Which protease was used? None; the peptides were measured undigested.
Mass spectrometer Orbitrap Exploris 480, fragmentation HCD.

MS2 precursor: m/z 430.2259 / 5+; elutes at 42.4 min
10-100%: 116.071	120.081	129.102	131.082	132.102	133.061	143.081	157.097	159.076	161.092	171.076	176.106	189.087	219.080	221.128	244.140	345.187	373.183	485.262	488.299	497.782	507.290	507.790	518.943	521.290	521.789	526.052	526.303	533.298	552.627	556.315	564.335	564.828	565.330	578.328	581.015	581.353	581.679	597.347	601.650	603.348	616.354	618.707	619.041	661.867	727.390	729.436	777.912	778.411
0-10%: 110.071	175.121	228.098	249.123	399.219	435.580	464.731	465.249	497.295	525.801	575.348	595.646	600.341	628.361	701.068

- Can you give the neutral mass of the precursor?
  2146.093 Da, obtained as 5 × (m/z − 1.00728).

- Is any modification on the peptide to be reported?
  Modifications to report: none.

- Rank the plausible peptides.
    STGVFTTMEKAGAHLQGGAKR 99%

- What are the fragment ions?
  y1 175.121; y5 488.299; y6 616.354; y7 729.436; y10²⁺ 497.782; y11²⁺ 533.298; y12²⁺ 597.347; y13²⁺ 661.867; y14²⁺ 727.390; y14³⁺ 485.262; y15²⁺ 777.912; y15³⁺ 518.943; y16³⁺ 552.627; y17³⁺ 601.650; b2 189.087; b2-H2O 171.076; b3-H2O 228.098; a2 161.092; immonium H 110.071; immonium F 120.081; y15²⁺ iso1 778.411

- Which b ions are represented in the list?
  b2.